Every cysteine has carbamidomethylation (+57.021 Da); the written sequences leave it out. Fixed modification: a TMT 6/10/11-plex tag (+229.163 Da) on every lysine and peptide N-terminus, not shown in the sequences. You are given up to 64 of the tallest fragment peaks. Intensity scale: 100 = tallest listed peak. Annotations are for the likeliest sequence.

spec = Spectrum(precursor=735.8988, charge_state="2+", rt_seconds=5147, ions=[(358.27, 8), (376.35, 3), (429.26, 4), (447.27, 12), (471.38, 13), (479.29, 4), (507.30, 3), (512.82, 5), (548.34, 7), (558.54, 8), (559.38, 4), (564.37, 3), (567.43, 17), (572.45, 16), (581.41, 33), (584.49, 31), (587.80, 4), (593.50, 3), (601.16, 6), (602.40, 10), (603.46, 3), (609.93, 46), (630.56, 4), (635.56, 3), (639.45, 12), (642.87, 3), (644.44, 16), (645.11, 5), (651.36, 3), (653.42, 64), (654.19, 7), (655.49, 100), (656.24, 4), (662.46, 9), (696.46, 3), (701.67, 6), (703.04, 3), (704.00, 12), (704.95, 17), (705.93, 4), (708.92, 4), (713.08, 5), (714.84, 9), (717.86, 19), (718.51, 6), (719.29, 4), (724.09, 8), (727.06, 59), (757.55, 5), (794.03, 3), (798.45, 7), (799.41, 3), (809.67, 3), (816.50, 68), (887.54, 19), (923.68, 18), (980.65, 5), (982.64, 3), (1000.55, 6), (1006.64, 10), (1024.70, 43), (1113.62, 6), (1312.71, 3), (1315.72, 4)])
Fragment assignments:
b4: 655.49
y8: 816.50
b11++: 653.42
precursor-H2O++: 727.06
b10++: 609.93
b8: 1024.70
b9++: 581.41
b3: 584.49
y9: 887.54
b7: 923.68
b3-NH3: 567.43
y6-H2O or b11-H2O++: 644.44
b9-H2O++: 572.45
b2: 471.38
y4: 447.27
b8-H2O: 1006.64
y6: 662.46
b1: 358.27
y5: 548.34
y8-H2O: 798.45
y10: 1000.55
y11: 1113.62
y4-H2O: 429.26
b6: 809.67
y10-H2O: 982.64
Call: QLLAPGNTHGSF
Confidence in the match: 0.99
Modified residues: only the fixed ones
Chemical formula: C63[13C]4H104N17[15N]O19
Calculated monoisotopic mass: 1469.7830 Da
Precursor mass error: +0.1 ppm
Intensity explained: 74%
Bonds covered: 10 of 11
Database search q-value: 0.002
Protein: Tyrosine-protein kinase Lck (LCK, P06239)
Protein positions: 140-151
Organism: Homo sapiens
Precursor neutral mass: 1469.783 Da
Peptide ends: one end was not made by the enzyme
Order taken from the database: P5-G6

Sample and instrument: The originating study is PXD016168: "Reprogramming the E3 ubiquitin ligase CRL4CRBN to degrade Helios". Source species: Homo sapiens. Recorded for this sample: run type: fraction series; strain: Jurkat; material: cells; health: T-cell acute lymphoblastic leukemia cell line; time: 4 hours; tmt channels: vehicle (DMSO) x3, ALV1 1 µM, ALV2 1 µM; fraction: 21. The peptides result from digestion with trypsin. For these measurements the instrument was Orbitrap Fusion Lumos and fragmentation was done by CID. Expect fragment mass errors of up to 0.5 m/z.